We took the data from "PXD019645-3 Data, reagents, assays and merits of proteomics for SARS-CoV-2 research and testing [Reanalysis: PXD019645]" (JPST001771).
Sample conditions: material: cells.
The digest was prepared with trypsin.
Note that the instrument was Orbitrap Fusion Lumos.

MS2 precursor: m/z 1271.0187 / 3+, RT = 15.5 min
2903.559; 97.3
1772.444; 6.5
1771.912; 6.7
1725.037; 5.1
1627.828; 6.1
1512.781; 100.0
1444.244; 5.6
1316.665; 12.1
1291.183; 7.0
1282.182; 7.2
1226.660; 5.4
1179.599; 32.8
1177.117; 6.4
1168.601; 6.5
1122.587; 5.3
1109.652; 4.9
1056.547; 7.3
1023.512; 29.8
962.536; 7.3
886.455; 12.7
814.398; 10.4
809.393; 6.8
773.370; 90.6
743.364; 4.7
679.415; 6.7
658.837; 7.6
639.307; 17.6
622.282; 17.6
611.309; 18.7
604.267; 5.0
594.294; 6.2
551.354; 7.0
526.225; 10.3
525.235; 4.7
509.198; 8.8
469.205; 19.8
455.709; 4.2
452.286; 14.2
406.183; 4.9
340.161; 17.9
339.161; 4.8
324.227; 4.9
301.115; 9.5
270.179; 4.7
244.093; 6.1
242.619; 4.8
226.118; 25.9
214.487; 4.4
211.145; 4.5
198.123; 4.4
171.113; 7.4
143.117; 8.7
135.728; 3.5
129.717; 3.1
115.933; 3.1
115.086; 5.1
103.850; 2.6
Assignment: GLVPQNEGLPLLQVQLATGGVVDPVHGVHLPQAAAC[Carbamidomethyl]R (prob. 90%)
Modified residues: carbamidomethylation on C36; Molecular formula: C168H276N50O49S; Intensity explained: 80%; Backbone bonds with an ion: 15 of 36; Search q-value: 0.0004; Neutral mass: 3810.034 Da; Residues whose order the peaks leave open: G1-L2, P4-L9, P10-Q13, Q15-L16, A17-V22, P24-V25, P31-A34, A35-R37
Ions assigned:
1512.78	y14
2903.56	y28
773.37	y7
1179.60	y11
1023.51	y9
226.12	internal PQ
469.21	internal PQNE
340.16	internal PQN
639.31	internal PQNEGL
452.29	internal PLLQ
886.46	y8
1316.67	y12
814.40	y15(2+)
526.23	internal PQNEG
301.12	internal NEG
143.12	a2
658.84	y12(2+)
171.11	b2
1056.55	y21(2+)
1282.18	y25-17(2+)
551.35	internal PLLQV
679.42	internal PLLQVQ
1168.60	y23-17(2+)
1177.12	y23(2+)
1627.83	y15
244.09	internal NE
1226.66	y24(2+)
1122.59	y10
406.18	y3
324.23	internal LPL
270.18	b3
211.15	internal LP
198.12	internal PQ-28